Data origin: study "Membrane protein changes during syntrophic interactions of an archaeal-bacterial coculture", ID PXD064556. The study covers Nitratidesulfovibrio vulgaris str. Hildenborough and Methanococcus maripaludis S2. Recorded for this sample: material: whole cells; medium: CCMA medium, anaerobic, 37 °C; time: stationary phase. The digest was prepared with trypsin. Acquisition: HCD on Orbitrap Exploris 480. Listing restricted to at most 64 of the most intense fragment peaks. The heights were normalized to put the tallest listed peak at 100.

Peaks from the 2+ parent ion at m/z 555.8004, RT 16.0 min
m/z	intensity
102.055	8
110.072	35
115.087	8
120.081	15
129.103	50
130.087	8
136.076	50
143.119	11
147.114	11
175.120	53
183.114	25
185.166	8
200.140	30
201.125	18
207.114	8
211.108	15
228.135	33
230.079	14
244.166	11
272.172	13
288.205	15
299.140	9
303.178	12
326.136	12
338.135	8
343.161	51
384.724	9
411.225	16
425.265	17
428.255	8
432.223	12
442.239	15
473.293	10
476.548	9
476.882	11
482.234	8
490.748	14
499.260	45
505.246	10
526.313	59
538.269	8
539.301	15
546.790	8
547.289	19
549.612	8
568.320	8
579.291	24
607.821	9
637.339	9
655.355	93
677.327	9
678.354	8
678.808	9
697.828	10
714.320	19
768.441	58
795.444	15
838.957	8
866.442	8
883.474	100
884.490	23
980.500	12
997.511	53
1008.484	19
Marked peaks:
mz,ion
175.12,y1
288.21,y2
425.27,y3
526.31,y4
655.36,y5
768.44,y6
384.72,y6(2+)
883.47,y7
442.24,y7(2+)
997.51,y8
499.26,y8(2+)
228.14,b2
343.16,b3
637.34,y5-H2O
866.44,y7-NH3
490.75,y8-NH3(2+)
211.11,b2-NH3
326.14,b3-NH3
200.14,a2
547.29,precursor-NH3(2+)
230.08,internal-ND
102.06,immonium E
110.07,immonium H
Shortlist:
  LNDLETHLR - 0.99
Modified residues: none | Chemical formula: C47H79N15O16 | Explained intensity: 58% | Cleavages seen: 8 of 8 | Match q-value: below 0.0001 | Protein match: Uncharacterized protein (MMP1594, Q6LWW0) | Species: Methanococcus maripaludis | Stretches of unproven order: none